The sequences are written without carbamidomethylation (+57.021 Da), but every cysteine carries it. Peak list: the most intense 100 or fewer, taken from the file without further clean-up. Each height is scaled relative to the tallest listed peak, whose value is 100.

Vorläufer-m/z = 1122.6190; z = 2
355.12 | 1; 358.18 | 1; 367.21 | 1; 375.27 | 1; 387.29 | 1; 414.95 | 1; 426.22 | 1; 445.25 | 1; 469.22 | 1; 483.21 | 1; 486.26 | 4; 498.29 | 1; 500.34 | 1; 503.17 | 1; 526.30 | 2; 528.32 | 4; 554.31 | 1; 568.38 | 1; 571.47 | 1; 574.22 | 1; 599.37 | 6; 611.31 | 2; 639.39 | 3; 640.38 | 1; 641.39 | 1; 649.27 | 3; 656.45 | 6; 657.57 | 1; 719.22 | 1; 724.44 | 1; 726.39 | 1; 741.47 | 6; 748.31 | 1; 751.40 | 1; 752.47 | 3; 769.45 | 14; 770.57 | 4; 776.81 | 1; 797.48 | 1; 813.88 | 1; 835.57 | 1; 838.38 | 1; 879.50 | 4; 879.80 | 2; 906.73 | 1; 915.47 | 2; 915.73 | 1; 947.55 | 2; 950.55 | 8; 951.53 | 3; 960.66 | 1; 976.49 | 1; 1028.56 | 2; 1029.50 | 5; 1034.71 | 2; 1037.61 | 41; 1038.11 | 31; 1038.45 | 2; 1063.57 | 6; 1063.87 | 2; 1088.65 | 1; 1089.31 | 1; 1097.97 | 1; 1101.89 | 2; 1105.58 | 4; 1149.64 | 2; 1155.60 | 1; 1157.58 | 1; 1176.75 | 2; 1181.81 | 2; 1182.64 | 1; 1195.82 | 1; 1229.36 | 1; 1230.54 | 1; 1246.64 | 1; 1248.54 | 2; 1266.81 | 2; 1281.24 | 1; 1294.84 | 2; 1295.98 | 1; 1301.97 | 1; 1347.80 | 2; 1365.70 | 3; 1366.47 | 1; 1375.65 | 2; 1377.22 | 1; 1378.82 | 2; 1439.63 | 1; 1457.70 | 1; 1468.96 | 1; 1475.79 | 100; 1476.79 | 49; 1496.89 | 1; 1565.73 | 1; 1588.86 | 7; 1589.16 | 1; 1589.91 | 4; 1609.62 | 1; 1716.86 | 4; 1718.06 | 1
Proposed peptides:
* GIPFLQIPTTLLAMVDSSVGGK, 99%
Calculated mass: 2243.2235 Da
Precursor error: -0.0 ppm
Share of listed intensity explained: 67%
Backbone bonds with an ion: 9 of 21
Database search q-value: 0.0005
Protein: 3-dehydroquinate synthase (aroB, A0A1E7YJ52)
Location: 121-142
Protein's organism: Acidithiobacillus caldus
Neutral mass: 2243.223 Da
Marked peaks: b5 at 528.32, b6-NH3 at 639.39, b6-NH3 isotope at 640.38, y7 at 649.27, b6 at 656.45, b6 isotope at 657.57, a7 at 741.47, b7-NH3 at 752.47, b7 at 769.45, b7 isotope at 770.57, y9 at 879.50, b9-NH3 or y10 at 950.55, y20-H2O 2+ at 1028.56, y20 2+ at 1037.61, y11 at 1063.57, b11 at 1181.81, b11 isotope at 1182.64, b12 at 1294.84, b12 isotope at 1295.98, b13 at 1365.70, y14 at 1378.82, y15 at 1475.79, y15 isotope at 1476.79, y16 at 1588.86, y17 at 1716.86, y17 isotope at 1718.06

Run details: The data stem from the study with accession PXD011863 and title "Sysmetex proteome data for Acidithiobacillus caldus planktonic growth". Species sampled: Acidithiobacillus caldus. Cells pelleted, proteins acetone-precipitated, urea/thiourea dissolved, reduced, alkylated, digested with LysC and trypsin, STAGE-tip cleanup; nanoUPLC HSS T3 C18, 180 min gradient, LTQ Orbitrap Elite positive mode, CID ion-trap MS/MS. The peptides come from proteins digested with trypsin. The mass spectrometer was LTQ Orbitrap Elite. Fragment m/z values are accurate only to about 0.5.